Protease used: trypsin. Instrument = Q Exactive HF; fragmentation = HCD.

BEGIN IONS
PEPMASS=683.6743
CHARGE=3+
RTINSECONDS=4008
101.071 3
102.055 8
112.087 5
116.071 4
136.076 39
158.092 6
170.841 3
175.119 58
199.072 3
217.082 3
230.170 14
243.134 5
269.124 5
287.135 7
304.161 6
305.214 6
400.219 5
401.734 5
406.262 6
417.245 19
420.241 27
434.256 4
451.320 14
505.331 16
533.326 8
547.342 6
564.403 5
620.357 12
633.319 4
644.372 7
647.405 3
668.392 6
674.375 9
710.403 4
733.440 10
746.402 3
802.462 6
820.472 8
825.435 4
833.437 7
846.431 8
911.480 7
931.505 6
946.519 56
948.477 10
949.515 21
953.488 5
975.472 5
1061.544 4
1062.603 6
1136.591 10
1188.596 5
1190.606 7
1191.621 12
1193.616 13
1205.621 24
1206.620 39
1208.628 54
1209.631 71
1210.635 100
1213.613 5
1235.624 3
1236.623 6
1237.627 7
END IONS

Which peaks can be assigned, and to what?
ion	m/z
y1	175.119
Imm-Y	136.076
y3	417.245
b2	505.331
y7	846.431
Imm-E	102.055
y2-NH3	287.135
y5	644.372
b5	911.480
intact tag	305.214
b3	668.392
b1	406.262
y1-NH3	158.092
y2	304.161
Imm-R-NH3	112.087
y3-NH3	400.219
y8	975.472
Imm-Q	101.071

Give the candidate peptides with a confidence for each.
  (tmtpro)-TVYQDYESDINIER: very high
Probably mixed in: (tmtpro)-DLSLSELER (2+, m/z 683.38): b2 533.326, b3 620.357, y5 633.319, b4 733.440, y6 746.402, b5 820.472, y7 833.437, y8 946.519, b6 949.515, b7 1062.603